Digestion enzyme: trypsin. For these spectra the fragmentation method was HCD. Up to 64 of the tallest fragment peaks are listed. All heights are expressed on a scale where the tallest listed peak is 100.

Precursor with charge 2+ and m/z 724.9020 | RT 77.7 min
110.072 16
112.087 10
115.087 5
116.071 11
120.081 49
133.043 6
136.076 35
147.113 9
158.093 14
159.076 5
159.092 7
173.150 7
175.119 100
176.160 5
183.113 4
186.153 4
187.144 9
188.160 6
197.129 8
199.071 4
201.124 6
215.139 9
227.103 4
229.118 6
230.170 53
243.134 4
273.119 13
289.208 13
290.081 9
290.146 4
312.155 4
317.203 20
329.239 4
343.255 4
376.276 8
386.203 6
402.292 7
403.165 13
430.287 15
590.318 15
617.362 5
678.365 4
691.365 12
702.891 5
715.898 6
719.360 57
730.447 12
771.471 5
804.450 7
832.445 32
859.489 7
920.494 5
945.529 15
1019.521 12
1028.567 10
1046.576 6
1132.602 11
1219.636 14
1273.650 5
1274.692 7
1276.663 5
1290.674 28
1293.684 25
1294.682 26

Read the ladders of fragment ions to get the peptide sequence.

The precursor sits at m/z 724.9020 with charge 2+, so the neutral mass is 1447.789 Da.

y ladder, read from the C-terminal end, beginning with water plus a proton (19.018):
y1 175.119: +156.101 = R
y2 290.146: +115.027 = D
y? 617.362: +327.216 = an unassigned stretch
y? 730.447: +113.085 = L/I
y? 859.489: +129.042 = E
y? 1019.521: +160.032 = C(+57.02)
y? 1132.602: +113.081 = L/I
What remains between the final y ion and the whole peptide (MH+)? 316.19 = S with the terminal +229.16

b fragments, read from the N-terminus, starting with one proton (1.007):
b1 317.203: +316.196 = S with the terminal +229.16
b2 430.287: +113.084 = L/I
b3 590.318: +160.031 = C(+57.02)
b4 719.360: +129.042 = E
b5 832.445: +113.085 = L/I
b6 945.529: +113.084 = L/I
b7 1046.576: +101.047 = T
b9 1274.692: +228.116 = tentatively D + L/I, or E + V, order unknown
The last b ion falls 156.09 short of MH+ minus water, which corresponds to R

Joining the ladders at b 1046.576 and y 290.146: 113.08 = L/I

Result: [+229.1629]-SIC[+57.0215]EILTLDR, 1447.791 Da (calculated). Telling L from I takes more than these masses.

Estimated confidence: 0.99
Peak assignments: 112.09: R-NH3 immonium; 133.04: C(cam) immonium; 158.09: y(1)-NH3; 175.12: y(1); 187.14: int. LT-CO; 197.13: int. LT-H2O; 201.12: int. LD-CO; 215.14: int. LT; 229.12: int. LD; 230.17: whole tag; 243.13: int. EI; 273.12: y(2)-NH3; 289.21: a(1); 290.08: int. C[+57.0215]E; 290.15: y(2); 317.20: b(1); 386.20: y(3)-NH3; 402.29: a(2); 403.17: int. IC[+57.0215]E; 430.29: b(2); 590.32: b(3); 617.36: y(5); 691.37: a(4); 715.90: precursor-H2O 2+; 719.36: b(4); 730.45: y(6); 804.45: a(5); 832.45: b(5); 859.49: y(7); 945.53: b(6); 1019.52: y(8); 1028.57: b(7)-H2O; 1046.58: b(7); 1132.60: y(9); 1274.69: b(9)